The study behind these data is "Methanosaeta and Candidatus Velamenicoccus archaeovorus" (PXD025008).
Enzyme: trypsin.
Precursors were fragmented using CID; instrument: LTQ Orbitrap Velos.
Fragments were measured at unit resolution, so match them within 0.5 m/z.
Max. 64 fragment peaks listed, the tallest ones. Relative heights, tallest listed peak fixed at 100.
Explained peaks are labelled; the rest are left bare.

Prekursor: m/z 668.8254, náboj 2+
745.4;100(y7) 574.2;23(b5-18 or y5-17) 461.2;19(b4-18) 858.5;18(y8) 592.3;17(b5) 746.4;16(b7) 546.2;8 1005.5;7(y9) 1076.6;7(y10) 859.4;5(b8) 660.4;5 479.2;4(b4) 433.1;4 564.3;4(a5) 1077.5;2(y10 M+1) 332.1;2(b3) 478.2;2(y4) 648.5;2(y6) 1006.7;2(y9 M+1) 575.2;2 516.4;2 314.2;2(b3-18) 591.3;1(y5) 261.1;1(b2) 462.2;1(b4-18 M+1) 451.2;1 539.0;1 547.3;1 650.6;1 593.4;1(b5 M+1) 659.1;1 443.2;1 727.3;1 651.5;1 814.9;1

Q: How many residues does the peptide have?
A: It has 12 residues.

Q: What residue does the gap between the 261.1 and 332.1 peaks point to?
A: The spacing of 71.0 matches alanine (A), whose residue mass is 71.0.

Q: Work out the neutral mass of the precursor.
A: Mass (neutral) 1335.636 Da, computed as (m/z − 1.00728) × 2.

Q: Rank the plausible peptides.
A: EMAFIPGLDSEK [firm, 99%]

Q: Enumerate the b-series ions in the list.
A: b2, b3, b4, b5, b7 and b8.